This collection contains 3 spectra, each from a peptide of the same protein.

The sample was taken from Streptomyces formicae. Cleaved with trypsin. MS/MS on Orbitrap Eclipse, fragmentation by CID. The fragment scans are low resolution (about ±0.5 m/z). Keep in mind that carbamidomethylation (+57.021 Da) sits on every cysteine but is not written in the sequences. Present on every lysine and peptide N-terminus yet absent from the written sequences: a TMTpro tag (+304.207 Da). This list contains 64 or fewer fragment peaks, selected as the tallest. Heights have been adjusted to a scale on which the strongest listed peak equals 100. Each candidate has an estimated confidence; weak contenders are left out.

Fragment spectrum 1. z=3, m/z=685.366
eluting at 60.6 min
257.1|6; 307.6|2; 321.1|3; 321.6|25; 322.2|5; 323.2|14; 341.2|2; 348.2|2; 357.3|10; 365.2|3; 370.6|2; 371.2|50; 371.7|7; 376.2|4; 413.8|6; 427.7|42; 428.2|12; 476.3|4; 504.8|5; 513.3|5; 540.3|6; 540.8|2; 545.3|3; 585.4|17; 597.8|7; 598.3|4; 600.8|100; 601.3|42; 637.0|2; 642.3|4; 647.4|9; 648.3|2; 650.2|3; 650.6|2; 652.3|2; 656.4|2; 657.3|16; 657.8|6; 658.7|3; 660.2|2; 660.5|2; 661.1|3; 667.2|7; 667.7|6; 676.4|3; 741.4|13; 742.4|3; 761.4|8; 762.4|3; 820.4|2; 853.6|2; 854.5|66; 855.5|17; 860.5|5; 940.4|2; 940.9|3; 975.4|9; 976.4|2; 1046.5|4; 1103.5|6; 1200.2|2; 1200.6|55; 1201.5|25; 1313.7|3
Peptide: AHEVLPGADVTDEAGLR
Certainty: 99%
Matched peaks:
m/z 257.1: b2 2+
m/z 321.6: b3 2+
m/z 371.2: b4 2+
m/z 376.2: b1
m/z 427.7: b5 2+
m/z 476.3: b6 2+
m/z 504.8: b7 2+
m/z 513.3: b2
m/z 540.3: b8 2+
m/z 545.3: y5
m/z 597.8: b9 2+
m/z 600.8: y12 2+
m/z 647.4: b10 2+
m/z 657.3: y13 2+
m/z 741.4: b4
m/z 742.4: b4 iso1
m/z 761.4: y7
m/z 854.5: b5
m/z 860.5: y8
m/z 940.4: b16 2+
m/z 975.4: y9
m/z 976.4: y9 iso1
m/z 1046.5: y10
m/z 1103.5: y11
m/z 1200.6: y12
m/z 1201.5: y12 iso1
m/z 1313.7: y13

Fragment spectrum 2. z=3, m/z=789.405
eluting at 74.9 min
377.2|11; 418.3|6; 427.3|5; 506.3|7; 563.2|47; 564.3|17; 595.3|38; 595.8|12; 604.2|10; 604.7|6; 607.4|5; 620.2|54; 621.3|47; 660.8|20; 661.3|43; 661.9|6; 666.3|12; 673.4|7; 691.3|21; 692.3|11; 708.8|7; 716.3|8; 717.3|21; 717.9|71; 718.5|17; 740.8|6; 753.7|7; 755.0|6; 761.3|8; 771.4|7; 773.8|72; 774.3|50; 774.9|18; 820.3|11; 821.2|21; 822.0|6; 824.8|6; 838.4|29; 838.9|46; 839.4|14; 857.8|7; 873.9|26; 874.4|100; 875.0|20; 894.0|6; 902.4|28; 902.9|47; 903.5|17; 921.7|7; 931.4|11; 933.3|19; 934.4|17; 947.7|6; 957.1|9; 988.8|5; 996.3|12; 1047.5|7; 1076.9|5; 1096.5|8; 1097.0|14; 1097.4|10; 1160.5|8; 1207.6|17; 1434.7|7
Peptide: LSEDGQSSVLLIEAGGEDSR
Certainty: 99%
Matched peaks:
m/z 377.2: y3
m/z 418.3: b1
m/z 506.3: y4
m/z 563.2: y5
m/z 564.3: y5 iso1
m/z 620.2: y6
m/z 661.3: b10 2+
m/z 691.3: y7
m/z 692.3: y7 iso1
m/z 717.9: b11 2+
m/z 773.8: b12 2+
m/z 820.3: y8
m/z 838.9: b13 2+
m/z 874.4: b14 2+
m/z 902.9: b15 2+
m/z 931.4: y18 2+
m/z 933.3: y9
m/z 1097.0: b19 2+
m/z 1207.6: b9

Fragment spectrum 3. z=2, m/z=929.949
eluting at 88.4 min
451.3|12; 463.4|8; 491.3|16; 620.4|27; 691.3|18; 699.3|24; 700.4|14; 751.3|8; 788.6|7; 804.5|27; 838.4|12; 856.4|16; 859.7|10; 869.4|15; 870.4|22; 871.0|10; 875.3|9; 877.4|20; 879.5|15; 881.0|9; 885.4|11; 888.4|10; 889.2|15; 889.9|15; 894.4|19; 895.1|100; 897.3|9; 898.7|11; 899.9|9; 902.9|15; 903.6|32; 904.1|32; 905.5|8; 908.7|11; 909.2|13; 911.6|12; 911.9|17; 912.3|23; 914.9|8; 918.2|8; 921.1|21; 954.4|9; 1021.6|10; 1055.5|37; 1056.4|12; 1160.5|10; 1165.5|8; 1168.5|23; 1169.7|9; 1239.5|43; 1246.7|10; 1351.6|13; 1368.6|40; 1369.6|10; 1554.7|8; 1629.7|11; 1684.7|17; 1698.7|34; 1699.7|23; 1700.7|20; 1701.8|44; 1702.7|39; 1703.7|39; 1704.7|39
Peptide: WEALGCSGWGFER
Certainty: 99%
Matched peaks:
m/z 451.3: y3
m/z 463.4: a1
m/z 491.3: b1
m/z 620.4: b2
m/z 691.3: b3
m/z 751.3: y6
m/z 804.5: b4
m/z 838.4: y7
m/z 921.1: p-H2O 2+
m/z 1021.6: b6
m/z 1055.5: y9
m/z 1056.4: y9 iso1
m/z 1165.5: b8
m/z 1168.5: y10
m/z 1169.7: y10 iso1
m/z 1239.5: y11
m/z 1351.6: b9
m/z 1368.6: y12
m/z 1369.6: y12 iso1
m/z 1684.7: b12

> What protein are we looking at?
Choline dehydrogenase (KY5_7983c, A0A291QMQ5).

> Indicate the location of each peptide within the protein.
LSEDGQSSVLLIEAGGEDSR (23-42), WEALGCSGWGFER (106-118), AHEVLPGADVTDEAGLR (417-433).

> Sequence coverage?
50 of 508 residues; coverage 10%.